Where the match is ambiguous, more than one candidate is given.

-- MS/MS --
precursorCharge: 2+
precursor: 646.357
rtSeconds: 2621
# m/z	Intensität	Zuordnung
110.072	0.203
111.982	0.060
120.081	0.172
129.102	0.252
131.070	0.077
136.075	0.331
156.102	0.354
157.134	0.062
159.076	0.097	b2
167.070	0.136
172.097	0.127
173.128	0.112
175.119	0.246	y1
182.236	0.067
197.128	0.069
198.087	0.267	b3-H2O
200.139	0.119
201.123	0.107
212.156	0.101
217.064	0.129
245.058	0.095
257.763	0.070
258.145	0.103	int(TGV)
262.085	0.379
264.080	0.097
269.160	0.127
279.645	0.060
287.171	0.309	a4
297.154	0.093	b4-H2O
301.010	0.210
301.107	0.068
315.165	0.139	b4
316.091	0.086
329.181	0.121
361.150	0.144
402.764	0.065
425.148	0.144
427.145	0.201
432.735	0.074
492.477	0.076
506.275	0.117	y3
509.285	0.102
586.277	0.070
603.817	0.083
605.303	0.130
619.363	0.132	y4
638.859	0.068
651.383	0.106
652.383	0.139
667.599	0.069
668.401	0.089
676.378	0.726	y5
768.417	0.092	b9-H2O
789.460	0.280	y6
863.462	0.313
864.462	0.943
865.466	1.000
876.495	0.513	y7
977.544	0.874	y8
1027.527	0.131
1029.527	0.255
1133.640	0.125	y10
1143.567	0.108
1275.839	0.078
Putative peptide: GTGVTSIGLMK(lac)R
Estimated probability: 0.90
Formula: C54H98N16O18S
Matched intensity: 33%
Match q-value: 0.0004
Precursor neutral mass: 1290.699 Da

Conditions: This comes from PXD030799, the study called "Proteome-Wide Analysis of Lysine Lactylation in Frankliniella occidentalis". Sample source (organism): Frankliniella sp. BIOUG14947-G11. The sample: material: whole insect; extract: anti-lactyllysine immunoaffinity enrichment. Protein digestion was performed with trypsin. Acquired on Q Exactive HF with HCD.